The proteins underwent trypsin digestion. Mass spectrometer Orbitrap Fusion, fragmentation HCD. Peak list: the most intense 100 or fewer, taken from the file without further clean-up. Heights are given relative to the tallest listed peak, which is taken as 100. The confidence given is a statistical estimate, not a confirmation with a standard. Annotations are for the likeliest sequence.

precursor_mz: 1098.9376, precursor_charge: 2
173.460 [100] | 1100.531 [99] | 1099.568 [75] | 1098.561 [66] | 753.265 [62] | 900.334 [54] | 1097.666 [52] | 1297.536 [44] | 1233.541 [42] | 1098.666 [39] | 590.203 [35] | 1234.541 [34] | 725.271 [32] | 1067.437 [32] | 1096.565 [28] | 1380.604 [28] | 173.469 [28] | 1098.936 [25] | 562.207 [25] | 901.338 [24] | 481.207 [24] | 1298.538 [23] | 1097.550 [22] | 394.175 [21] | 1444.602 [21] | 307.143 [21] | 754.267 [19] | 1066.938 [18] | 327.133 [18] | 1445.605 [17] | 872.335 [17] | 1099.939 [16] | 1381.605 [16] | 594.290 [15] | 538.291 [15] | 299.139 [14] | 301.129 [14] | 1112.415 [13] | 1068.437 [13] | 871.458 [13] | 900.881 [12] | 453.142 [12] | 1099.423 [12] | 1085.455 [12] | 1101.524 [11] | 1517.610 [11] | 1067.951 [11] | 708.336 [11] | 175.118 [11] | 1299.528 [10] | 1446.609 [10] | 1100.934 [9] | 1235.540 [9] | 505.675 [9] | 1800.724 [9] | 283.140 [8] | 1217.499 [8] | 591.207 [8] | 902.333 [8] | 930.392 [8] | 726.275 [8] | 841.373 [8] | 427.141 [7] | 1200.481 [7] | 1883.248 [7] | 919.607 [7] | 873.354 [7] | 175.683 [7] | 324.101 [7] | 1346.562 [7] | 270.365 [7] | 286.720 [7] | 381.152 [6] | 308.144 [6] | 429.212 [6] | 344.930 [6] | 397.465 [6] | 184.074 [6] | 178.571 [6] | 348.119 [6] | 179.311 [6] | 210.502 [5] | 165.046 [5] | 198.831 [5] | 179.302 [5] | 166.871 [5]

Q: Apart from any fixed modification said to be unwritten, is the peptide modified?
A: Yes. Modification entry: carbamidomethylation on C2, oxidation on M9 and carbamidomethylation on C16.

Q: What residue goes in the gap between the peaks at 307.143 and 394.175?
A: gap=87.032; residue=serine (S); residue mass=87.032

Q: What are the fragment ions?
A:
y2+ +C(+57.02)K	307.143
y3+ +S	394.175
y4+ +S	481.207
y5+ +L	594.290
y6+ +N	708.336
y9+ +M(+15.99)TE	1085.455
y10+ +D	1200.481
y11+ +P	1297.536
y12+ +F	1444.602
b2+ +YC(+57.02)	324.101
b3+ +E	453.142
b4+ +H	590.203
b5+ +Y	753.265
b6+ +F	900.334
b8+ +PD	1112.415
y9-H2O+	1067.437
y11-CH4SO+	1233.541
y12-CH4SO+	1380.604
a4+	562.207
a5+	725.271
a6+	872.335
precursor-CH4SO++	1066.938
precursor++	1098.936
int(C(+57.02)EH)	427.141
y2+ M+1	308.144
b4+ M+1	591.207
a5+ M+1	726.275
b5+ M+1	754.267
b6+ M+1	901.338
b6+ M+2	902.333
y9-H2O+ M+1	1068.437
y11-CH4SO+ M+1	1234.541
y11-CH4SO+ M+2	1235.540
y11+ M+1	1298.538
y12-CH4SO+ M+1	1381.605
y12+ M+1	1445.605
y12+ M+2	1446.609

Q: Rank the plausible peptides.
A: YC(+57.02)EHYFPDM(+15.99)TENLSSC(+57.02)K
How sure: 99%

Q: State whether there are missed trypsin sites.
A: None were missed.

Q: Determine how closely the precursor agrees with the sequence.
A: Theoretical m/z = 1098.9372, thus error = +0.4 ppm.

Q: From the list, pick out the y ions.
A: y2, y3, y4, y5, y6, y9, y10, y11 and y12.

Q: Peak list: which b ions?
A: b2, b3, b4, b5, b6 and b8.